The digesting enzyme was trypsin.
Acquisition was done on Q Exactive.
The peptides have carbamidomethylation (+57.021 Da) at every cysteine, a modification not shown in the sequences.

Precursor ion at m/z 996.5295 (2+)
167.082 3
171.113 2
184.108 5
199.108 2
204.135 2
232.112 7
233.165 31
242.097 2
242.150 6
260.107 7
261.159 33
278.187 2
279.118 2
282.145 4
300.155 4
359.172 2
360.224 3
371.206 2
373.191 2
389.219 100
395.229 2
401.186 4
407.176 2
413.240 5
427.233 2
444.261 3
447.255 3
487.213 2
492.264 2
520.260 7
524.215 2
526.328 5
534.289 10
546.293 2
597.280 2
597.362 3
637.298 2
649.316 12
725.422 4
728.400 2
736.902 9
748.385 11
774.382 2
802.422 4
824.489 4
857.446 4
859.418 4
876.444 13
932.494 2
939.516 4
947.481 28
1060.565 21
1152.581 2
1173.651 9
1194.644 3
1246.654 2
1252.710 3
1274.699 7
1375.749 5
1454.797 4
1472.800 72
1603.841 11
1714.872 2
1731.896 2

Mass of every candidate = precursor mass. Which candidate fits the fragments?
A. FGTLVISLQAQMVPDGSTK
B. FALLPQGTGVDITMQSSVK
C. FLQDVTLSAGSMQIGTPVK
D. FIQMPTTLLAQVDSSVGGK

Selected: D, FIQMPTTLLAQVDSSVGGK. Match counts for b and y ions: 0 for A, 1 for B, 5 for C and 21 for D.

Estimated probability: 99%
Matched peaks: {"204.135": "y2", "360.224": "y4", "447.255": "y5", "534.289": "y6", "649.316": "y7", "748.385": "y8", "876.444": "y9", "947.481": "y10", "1060.565": "y11", "1173.651": "y12", "1274.699": "y13", "1375.749": "y14", "1472.800": "y15", "736.902": "y15++", "1603.841": "y16", "802.422": "y16++", "261.159": "b2", "389.219": "b3", "520.260": "b4", "932.494": "b8", "1731.896": "b16", "859.418": "y9-NH3", "1454.797": "y15-H2O", "857.446": "y17-H2O++", "371.206": "b3-H2O", "1714.872": "b16-NH3", "233.165": "a2", "492.264": "a4", "171.113": "PT-CO internal", "199.108": "PT internal", "232.112": "QM-CO internal", "242.150": "IQ internal", "260.107": "QM internal", "282.145": "PTT-H2O internal", "300.155": "PTT internal", "373.191": "IQM internal", "413.240": "PTTL internal", "526.328": "PTTLL internal", "597.362": "PTTLLA internal"}